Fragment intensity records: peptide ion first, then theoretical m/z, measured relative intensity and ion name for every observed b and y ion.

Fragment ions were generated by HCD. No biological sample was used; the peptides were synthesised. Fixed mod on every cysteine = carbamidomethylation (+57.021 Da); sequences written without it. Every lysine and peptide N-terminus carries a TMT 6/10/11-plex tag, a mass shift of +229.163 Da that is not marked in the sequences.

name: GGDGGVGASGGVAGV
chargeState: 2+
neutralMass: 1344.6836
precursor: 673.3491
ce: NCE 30
mz: [118.086,175.108,246.145,345.213,402.235,459.240,516.262,546.288,573.283,617.325,672.351,674.347,729.373,773.415,800.410,887.442,944.464,1001.485,1002.485,1100.553,1171.590,1228.612]
intensity: [0.140,0.210,0.320,0.030,0.030,0.190,0.040,0.030,0.190,0.010,0.590,0.040,0.430,0.030,0.660,0.260,0.130,1.000,0.420,0.340,0.040,0.020]
ann: ["y1","y2","y3","y4","y5","b3","b4","y7","b5","y8","b6","y9","b7","y10","b8","b9","b10","b11","y13","b12","b13","b14"]

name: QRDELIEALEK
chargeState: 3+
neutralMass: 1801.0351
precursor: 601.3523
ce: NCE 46
mz: [257.669,315.182,358.229,376.276,379.703,436.245,492.787,505.318,514.330,557.309,592.827,618.402,629.357,649.369,689.440,758.399,818.482,871.484,931.566,984.568,1113.610,1184.647]
intensity: [0.110,0.490,0.130,1.000,0.700,0.150,0.120,0.500,0.040,0.360,0.160,0.250,0.110,0.030,0.180,0.250,0.120,0.170,0.040,0.060,0.210,0.040]
ann: ["b2++","b3++","b1","y1","b4++","b5++","b6++","y2","b2","b7++","b8++","y3","b3","b9++","y4","b4","y5","b5","y6","b6","b7","b8"]

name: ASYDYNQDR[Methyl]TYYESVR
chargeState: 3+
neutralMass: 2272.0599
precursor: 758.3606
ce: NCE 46
mz: [175.119,274.187,301.207,361.219,388.239,490.262,544.280,551.303,653.325,666.330,816.389,829.393,917.436,943.436,1071.495]
intensity: [1.000,0.100,0.330,0.330,0.360,0.100,0.030,0.150,0.120,0.820,0.120,0.080,0.100,0.060,0.040]
ann: ["y1","y2","b1","y3","b2","y4","y8++","b3","y5","b4","y6","b5","y7","b6","b7"]

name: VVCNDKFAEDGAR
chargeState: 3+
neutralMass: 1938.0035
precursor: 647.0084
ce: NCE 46
mz: [175.119,246.156,303.178,329.239,418.204,428.307,547.247,561.809,587.836,588.338,618.284,661.371,696.889,702.381,765.353,805.893,817.408,818.924]
intensity: [0.550,0.030,1.000,0.420,0.130,0.190,0.030,0.050,0.080,0.100,0.070,0.030,0.010,0.040,0.060,0.010,0.160,0.010]
ann: ["y1","y2","y3","b1","y4","b2","y5","y8++","b6++","b3","y6","b7++","b8++","b4","y7","y12++","b5","b10++"]